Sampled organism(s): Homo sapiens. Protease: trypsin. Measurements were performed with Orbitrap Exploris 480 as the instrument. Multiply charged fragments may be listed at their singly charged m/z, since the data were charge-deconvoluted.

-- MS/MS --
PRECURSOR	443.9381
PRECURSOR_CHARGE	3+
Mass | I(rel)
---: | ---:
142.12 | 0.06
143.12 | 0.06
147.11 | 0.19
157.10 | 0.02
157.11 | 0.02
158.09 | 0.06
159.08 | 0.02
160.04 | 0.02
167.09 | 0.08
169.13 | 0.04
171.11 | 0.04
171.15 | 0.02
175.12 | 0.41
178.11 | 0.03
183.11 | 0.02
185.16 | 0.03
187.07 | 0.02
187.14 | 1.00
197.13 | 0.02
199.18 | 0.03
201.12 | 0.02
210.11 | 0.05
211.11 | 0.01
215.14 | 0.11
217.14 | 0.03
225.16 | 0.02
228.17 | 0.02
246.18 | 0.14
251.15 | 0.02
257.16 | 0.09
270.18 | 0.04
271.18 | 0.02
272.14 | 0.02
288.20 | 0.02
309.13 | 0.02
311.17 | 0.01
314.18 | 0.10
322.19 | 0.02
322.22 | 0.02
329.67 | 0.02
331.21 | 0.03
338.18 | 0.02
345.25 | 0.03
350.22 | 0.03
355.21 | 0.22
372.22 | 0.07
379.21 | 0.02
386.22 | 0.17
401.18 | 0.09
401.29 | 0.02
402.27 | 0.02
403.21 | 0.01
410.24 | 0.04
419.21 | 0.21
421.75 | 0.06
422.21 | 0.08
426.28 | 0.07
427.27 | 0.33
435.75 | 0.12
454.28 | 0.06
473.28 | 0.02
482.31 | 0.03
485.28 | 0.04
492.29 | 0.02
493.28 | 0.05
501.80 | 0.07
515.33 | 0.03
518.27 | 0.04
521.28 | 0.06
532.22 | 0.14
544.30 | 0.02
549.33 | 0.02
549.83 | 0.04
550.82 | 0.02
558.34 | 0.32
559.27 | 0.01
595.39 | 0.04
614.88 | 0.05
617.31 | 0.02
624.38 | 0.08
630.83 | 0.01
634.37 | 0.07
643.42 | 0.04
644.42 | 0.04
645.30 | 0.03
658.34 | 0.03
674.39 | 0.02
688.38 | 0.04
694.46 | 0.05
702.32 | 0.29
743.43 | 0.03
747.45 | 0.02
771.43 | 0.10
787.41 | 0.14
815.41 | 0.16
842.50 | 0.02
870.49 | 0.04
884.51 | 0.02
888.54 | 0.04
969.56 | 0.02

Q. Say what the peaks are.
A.
ion	m/z
y1	147.11
y2	246.18
y3	345.25
y4	482.31
y5	595.39
y6	694.46
y7	888.54
y8++	501.80
y9++	558.34
y10++	614.88
b2	215.14
b8++	493.28
y2-H2O	228.17
y9-NH3++	549.83
b2-H2O	197.13
a2	187.14
int(VLH)	350.22
int(LNH(+57.02))	422.21
int(LNH(+57.02)V)	521.28
int(H(+57.02)VLH)	544.30

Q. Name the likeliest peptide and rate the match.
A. TILNH(+57.02)VLHVVK
Match probability: 90%